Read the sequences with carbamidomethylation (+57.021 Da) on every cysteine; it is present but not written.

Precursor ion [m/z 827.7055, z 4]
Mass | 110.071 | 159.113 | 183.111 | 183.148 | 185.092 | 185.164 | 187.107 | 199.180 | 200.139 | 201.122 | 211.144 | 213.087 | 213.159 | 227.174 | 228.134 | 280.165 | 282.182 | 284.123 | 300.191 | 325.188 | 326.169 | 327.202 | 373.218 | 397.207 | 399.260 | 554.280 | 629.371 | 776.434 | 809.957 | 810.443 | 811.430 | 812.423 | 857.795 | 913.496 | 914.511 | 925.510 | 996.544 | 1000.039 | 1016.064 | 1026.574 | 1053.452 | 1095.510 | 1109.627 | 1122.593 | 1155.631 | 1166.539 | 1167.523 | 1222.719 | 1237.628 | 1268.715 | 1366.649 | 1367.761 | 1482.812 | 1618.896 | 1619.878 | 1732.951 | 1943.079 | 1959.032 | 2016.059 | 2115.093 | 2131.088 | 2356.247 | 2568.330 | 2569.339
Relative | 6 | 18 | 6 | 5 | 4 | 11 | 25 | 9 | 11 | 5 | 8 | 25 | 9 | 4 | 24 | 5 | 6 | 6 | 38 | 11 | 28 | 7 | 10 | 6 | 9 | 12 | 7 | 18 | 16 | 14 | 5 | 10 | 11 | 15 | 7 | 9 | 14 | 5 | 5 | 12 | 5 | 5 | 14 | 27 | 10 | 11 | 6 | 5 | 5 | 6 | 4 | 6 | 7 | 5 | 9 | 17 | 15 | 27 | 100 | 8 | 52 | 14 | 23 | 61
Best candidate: SVLVLNIPDILDGPELHDVLEIHFQKPTR
Probability: 0.99
Modifications: none
Precursor mass error: -1.4 ppm
Intensity explained: 76%
Bond coverage: 19 of 28
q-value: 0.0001
Precursor neutral mass: 3306.793 Da
Residues the ladder does not order: S1-V2, L5-I7, P8-I10, P14-E15, Q25-K26, P27-R29
Assigned peaks: y17 at 2016.059 | y22 at 2569.339 | y18 at 2131.088 | b3 at 300.191 | internal IPD at 326.169 | y19++ at 1122.593 | y16 at 1959.032 | internal PD at 213.087 | b2 at 187.107 | internal LN at 228.134 | y6 at 776.434 | a2 at 159.113 | y14 at 1732.951 | y7 at 913.496 | y13++ at 810.443 | y8 at 1026.574 | internal PDILD at 554.280 | internal NIP at 325.188 | internal LN-CO at 200.139 | internal VL-CO at 185.164 | y9 at 1155.631 | y3 at 373.218 | b4 at 399.260 | internal IL-CO at 199.180 | internal VL at 213.159 | y13 at 1619.878 | internal IP at 211.144 | internal VLN at 327.202 | y5 at 629.371 | y12 at 1482.812 | y11 at 1367.761 | internal GPE at 284.123 | internal GPEL at 397.207 | immonium H at 110.071 | b3-H2O at 282.182 | y10 at 1268.715 | internal IP-CO at 183.148 | y17-NH3++ at 1000.039 | internal PD-CO at 185.092 | internal IL at 227.174

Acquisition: Sample conditions: material: cells. The protein sample was treated with trypsin for digestion. Instrument = Orbitrap Fusion Lumos.